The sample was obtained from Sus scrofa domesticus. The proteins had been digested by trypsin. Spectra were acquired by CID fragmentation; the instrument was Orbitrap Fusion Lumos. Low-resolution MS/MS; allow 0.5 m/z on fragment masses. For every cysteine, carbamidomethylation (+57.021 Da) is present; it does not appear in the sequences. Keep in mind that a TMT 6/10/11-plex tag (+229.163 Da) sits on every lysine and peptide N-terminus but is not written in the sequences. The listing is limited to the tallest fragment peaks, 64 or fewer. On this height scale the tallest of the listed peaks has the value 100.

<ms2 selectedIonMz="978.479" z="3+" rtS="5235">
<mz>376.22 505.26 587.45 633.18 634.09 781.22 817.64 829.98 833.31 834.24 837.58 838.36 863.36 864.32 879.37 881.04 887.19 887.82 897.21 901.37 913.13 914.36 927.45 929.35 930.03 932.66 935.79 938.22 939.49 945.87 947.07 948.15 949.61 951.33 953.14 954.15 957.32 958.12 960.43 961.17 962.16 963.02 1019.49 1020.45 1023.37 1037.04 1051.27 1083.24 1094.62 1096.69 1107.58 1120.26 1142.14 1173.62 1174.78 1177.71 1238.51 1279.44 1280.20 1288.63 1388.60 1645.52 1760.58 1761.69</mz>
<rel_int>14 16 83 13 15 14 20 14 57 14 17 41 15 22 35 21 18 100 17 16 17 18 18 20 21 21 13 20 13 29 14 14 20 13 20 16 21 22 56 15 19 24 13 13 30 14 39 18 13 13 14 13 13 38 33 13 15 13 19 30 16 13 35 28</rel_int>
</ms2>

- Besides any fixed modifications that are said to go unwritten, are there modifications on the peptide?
  Nope.

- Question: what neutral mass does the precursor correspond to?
  2932.415 Da, found by subtracting 1.00728 from the m/z and multiplying the difference by 3.

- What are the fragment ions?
  y8++ at 587.45, y5 at 833.31, b15++ at 1051.27, y8 at 1173.62, b12 at 1760.58, y8 M+1 at 1174.78, b6 at 1023.37, y9 at 1288.63, b12 M+1 at 1761.69, b14++ at 958.12, b12++ at 881.04, b13++ at 929.35, y2 or b2 at 505.26, b8 at 1238.51, b3 at 634.09, b4 at 781.22, y1 at 376.22, y5 M+1 at 834.24, y3 at 633.18, b16++ at 1094.62, b11 at 1645.52, y6 at 1019.49, b19++ or y19++ at 1279.44

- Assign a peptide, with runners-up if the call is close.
  * FQEFLESQEDYDPGWSLQEK (99%)

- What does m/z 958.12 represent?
  It is b14++ at m/z 958.12: the first 14 residues (FQEFLESQEDYDPG), charge 2+.

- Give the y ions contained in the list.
  y1, y3, y5, y6, y8 and y9.

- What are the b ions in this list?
  b3, b4, b6, b8, b11, b12, b13, b14, b15 and b16.